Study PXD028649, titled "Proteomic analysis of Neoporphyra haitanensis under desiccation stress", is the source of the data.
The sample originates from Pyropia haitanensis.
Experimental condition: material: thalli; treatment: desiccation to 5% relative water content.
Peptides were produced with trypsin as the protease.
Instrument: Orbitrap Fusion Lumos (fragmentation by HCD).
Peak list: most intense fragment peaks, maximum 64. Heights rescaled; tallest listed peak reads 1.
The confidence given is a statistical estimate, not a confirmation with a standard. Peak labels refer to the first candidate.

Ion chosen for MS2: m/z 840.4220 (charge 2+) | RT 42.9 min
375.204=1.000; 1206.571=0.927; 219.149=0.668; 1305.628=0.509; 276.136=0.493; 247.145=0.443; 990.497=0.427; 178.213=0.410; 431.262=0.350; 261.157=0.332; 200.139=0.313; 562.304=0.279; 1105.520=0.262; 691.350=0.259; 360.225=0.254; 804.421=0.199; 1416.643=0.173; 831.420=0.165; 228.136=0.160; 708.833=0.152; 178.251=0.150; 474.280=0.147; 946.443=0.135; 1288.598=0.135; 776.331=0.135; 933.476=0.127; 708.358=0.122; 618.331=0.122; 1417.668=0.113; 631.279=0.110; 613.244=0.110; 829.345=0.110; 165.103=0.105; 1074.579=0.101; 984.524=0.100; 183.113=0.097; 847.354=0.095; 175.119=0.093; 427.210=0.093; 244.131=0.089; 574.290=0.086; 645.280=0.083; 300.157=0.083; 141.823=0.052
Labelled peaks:
- y2 +NK, 261.157
- y3 +V, 360.225
- y4 +A, 431.262
- y5 +M, 562.304
- y6 +E, 691.350
- y7 +I, 804.421
- y8 +E, 933.476
- y9 +G, 990.497
- y10 +D, 1105.520
- y11 +T, 1206.571
- y12 +V, 1305.628
- b2 +VF, 247.145
- b3 +Q, 375.204
- b4 +V, 474.280
- y2-NH3, 244.131
- y12-NH3, 1288.598
- y13-H2O²⁺, 708.358
- y13-NH3²⁺, 708.833
- a2, 219.149
- p-H2O²⁺, 831.420
- internal QV-CO, 200.139
- internal QV, 228.136
- internal FQ, 276.136
- internal GEI, 300.157
Sequence: VFQVTDGEIEMAVNK [0.99]
PTMs: none
Error: +3.5 ppm
Bonds covered: 12 of 14
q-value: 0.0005
From protein: Uncharacterized protein (I4F81_007518, A0ACC3C4B0)
Protein positions: 517-531
Observed mass: 1678.829 Da
Stretches of unproven order: V1-F2, N14-K15